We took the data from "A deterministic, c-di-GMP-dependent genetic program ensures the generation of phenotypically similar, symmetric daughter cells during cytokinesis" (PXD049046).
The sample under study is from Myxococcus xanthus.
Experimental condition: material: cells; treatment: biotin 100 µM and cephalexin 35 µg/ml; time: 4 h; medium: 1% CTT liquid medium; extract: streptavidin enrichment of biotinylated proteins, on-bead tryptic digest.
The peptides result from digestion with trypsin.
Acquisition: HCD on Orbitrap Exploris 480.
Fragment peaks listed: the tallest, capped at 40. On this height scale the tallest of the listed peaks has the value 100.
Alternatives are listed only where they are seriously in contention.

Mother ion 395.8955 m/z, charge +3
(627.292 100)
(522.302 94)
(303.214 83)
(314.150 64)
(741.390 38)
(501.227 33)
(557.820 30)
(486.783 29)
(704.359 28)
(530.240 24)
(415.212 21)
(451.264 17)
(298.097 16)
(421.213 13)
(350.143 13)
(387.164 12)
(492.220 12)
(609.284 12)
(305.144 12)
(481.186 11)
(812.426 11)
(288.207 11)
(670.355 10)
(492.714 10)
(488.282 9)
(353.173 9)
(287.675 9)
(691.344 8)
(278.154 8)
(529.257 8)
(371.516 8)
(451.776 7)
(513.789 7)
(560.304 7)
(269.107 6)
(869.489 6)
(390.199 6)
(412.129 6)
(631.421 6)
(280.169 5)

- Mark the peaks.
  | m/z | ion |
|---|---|
| 303.214 | y2 |
| 287.675 | y4^2 |
| 451.264 | y7^2 |
| 486.783 | y8^2 |
| 522.302 | y9^2 |
| 557.820 | y10^2 |
| 513.789 | y9-17^2 |
| 387.164 | internal DRD |

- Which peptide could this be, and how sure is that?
  AAAALVDRDKR (0.99)